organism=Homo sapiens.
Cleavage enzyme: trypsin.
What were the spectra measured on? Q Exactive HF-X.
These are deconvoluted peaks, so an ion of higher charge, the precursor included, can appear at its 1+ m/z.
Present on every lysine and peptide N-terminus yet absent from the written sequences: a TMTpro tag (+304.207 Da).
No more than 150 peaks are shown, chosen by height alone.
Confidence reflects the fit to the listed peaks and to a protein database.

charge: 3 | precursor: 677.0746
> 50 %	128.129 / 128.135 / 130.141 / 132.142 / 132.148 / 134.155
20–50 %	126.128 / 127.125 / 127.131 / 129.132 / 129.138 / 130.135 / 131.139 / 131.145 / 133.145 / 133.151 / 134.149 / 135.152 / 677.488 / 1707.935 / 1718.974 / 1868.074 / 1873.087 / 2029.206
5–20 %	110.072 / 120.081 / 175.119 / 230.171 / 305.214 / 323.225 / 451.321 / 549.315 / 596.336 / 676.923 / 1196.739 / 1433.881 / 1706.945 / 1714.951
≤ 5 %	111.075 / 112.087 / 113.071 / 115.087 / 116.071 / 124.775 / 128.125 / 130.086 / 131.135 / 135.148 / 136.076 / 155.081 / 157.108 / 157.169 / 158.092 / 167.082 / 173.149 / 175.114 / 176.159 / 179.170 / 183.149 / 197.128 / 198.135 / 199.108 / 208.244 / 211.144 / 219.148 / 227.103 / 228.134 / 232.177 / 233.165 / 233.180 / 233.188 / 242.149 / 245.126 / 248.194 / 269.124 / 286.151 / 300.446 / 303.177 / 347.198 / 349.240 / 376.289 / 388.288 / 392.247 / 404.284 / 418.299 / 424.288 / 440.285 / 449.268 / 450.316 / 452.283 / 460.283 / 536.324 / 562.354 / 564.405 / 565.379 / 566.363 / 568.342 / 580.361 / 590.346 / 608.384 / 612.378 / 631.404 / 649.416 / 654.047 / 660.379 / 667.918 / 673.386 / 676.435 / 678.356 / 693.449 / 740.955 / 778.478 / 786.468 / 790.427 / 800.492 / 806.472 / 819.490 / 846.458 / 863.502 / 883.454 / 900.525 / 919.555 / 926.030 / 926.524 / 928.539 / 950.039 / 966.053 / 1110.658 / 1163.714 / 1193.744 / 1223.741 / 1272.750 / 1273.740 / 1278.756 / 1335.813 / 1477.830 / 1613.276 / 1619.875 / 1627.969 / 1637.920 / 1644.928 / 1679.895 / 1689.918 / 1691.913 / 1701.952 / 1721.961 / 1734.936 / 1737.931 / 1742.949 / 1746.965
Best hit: SGFPLLKEFVQR, 99%
Molecular formula: C83[13C]14H155N19[15N]4O23
Protein match: Collagen alpha-3(VI) chain (COL6A3, P12111)
Position in protein: 1042-1053
Taxon: Homo sapiens
Residues the ladder does not order: P4-L5, K7-E8
Ions assigned:
y1 175.119
y2 303.177
y4 549.315
y6 1110.658
y7 1223.741
y7++ 612.378
y9 1433.881
y11++ 819.490
b1 392.247
b2 449.268
b3 596.336
b5 806.472
b6 919.555
b8++ 740.955
b9 1627.969
y1-H2O 157.108
y1-NH3 158.092
y2-NH3 286.151
b7-NH3++ 667.918
a3 568.342
a5 778.478
precursor 2029.206
immonium R-NH3 112.087
immonium F 120.081
intact tag 305.214
reporter ion 126.128
reporter ion 127.125
reporter ion 127.131
reporter ion 128.125
reporter ion 128.129
reporter ion 128.135
reporter ion 129.132
reporter ion 129.138
reporter ion 130.135
reporter ion 130.141
reporter ion 131.135
reporter ion 131.139
reporter ion 131.145
reporter ion 132.142
reporter ion 132.148
reporter ion 133.145
reporter ion 133.151
reporter ion 134.149
reporter ion 134.155
reporter ion 135.148
reporter ion 135.152